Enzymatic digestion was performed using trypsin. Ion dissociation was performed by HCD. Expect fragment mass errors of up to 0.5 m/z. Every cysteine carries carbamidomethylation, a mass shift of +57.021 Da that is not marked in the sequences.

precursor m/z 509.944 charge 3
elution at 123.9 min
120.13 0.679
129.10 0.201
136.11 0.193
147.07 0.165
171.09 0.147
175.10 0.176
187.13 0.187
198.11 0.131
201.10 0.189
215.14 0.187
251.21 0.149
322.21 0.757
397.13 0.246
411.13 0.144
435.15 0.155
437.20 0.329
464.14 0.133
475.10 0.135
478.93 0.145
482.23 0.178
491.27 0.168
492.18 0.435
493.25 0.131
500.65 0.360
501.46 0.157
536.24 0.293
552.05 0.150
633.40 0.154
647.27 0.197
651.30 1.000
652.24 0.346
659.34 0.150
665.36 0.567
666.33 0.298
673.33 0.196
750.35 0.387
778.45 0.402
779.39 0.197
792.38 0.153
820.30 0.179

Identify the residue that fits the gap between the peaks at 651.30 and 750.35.
The residue matching the gap of 99.05 is valine (V), residue mass 99.07.

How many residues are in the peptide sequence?
Peptide length = 13 residues.

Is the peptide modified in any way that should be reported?
None to report.

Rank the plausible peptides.
* LHALTELVDVDFR	0.99

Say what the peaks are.
y5 651.30, y2 or b3 322.21, imm. F 120.13, b6 665.36, b7 778.45, y6 750.35, y5 13C 652.24, y3 437.20, b6 13C 666.33, y4 536.24, b7 13C 779.39, y1 175.10, b4 435.15, b2 251.21